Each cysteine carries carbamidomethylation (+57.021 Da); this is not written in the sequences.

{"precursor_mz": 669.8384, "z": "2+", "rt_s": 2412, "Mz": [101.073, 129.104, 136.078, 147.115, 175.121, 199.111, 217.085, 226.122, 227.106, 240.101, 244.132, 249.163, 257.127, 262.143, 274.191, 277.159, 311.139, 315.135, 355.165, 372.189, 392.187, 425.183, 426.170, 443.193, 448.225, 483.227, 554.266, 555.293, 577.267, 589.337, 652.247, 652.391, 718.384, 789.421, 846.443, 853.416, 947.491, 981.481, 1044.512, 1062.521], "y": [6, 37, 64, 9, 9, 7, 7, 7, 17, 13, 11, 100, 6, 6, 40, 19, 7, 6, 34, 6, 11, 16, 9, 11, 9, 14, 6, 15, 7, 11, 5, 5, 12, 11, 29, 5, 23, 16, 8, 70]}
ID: YIDTGAESIDVR
Match confidence: 0.99
PTMs: none | Chemical formula: C57H91N15O22 | Theoretical neutral mass: 1337.6463 Da | Error: +11.9 ppm | Matched intensity: 60% | Backbone bonds with an ion: 8 of 11 | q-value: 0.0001 | Taxon: Carnobacterium divergens | Precursor neutral mass: 1337.662 Da | Order not fixed by the main ion series: Y1-I2, S8-D10
Assigned peaks: 136.078 (imm(Y)), 175.121 (y1), 217.085 (int(DT)), 249.163 (a2), 274.191 (y2), 277.159 (b2), 372.189 (y3-NH3), 392.187 (b3), 589.337 (y5), 718.384 (y6), 789.421 (y7), 846.443 (y8), 947.491 (y9), 1044.512 (y10-H2O), 1062.521 (y10)

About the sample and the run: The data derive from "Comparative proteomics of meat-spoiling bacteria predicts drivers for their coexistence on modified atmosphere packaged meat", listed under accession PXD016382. Experimental condition: material: bacterial cells; medium: meat simulation medium; time: exponential growth phase. enzyme=trypsin. How were the spectra acquired? On Q Exactive HF-X, using HCD.